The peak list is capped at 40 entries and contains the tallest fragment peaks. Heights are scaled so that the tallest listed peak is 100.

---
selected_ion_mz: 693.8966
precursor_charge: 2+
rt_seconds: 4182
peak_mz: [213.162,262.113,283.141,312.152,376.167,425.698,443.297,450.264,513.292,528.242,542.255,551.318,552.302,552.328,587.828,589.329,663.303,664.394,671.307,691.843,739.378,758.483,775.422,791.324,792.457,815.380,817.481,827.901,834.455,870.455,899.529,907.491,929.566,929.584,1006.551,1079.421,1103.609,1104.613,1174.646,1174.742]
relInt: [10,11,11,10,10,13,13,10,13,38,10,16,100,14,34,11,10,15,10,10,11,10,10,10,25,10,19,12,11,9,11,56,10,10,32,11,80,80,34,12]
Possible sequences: {"LVAPVPPGAAPANGR": "very likely"}
PTMs: none
Elemental formula: C62H103N19O17
Calculated monoisotopic mass: 1385.7779 Da
Precursor error: +0.5 ppm
Bond coverage: 4 of 14
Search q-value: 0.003
Order taken from the database: L1-V2, P6-R15
Marked peaks:
ion	m/z
y12(2+)	552.302
y12+i	1104.613
y12	1103.609
y10	907.491
y13(2+)	587.828
y13	1174.646
y11	1006.551
int PAN	283.141
b2	213.162

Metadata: In terms of species, the sample is from Homo sapiens. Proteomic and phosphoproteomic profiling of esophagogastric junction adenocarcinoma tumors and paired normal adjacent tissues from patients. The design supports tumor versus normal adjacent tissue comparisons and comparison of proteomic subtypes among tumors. Conditions of this sample: material: esophagogastric junction tissue. The protease here was trypsin. Measured on autoflex.